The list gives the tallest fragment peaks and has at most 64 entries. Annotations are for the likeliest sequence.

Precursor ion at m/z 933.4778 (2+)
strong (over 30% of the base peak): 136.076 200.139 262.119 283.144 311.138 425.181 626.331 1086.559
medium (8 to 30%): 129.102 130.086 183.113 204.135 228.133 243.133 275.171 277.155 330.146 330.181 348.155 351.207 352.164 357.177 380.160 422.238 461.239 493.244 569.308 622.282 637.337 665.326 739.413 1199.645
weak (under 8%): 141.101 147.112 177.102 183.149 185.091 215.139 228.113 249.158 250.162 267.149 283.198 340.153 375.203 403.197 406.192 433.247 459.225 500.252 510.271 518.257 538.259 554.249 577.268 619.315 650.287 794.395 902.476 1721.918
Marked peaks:
mz,ion
147.112,y1
204.135,y2
275.171,y3
422.238,y4
569.308,y5
626.331,y6
739.413,y7
902.476,y8
1086.559,y10
1199.645,y11
311.138,b2
425.181,b3
129.102,y1-H2O
130.086,y1-NH3
650.287,b5-NH3
283.144,a2
185.091,int(PS)
200.139,int(NI-CO)
215.139,int(IE-CO)
228.133,int(NI)
243.133,int(IE)
249.158,int(YL-CO)
262.119,int(FN)
277.155,int(YL)
330.146,int(PSY-H2O)
348.155,int(PSY)
352.164,int(GFF)
357.177,int(NIE)
375.203,int(FNI)
461.239,int(LPSY)
518.257,int(PSYLG)
665.326,int(PSYLGF)
136.076,immonium Y
Peptide candidates:
1) YFNIELPSYLGFFAGK	confident
Chemical formula: C93H128N18O23
Backbone bonds with an ion: 12 of 15
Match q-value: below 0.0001
Protein: PTS system glucose-specific EIICBA component (ptsG, A0A0B6AIX7)
Location: 156-171
Protein's organism: Priestia megaterium
Precursor neutral mass: 1864.941 Da

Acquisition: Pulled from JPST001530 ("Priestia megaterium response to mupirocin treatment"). The sample was sourced from Priestia megaterium NBRC 15308 = ATCC 14581. Recorded for this sample: strain: NBRC 15308 (ATCC 14581). Proteolysis was carried out with trypsin. Analysis was carried out on Q Exactive.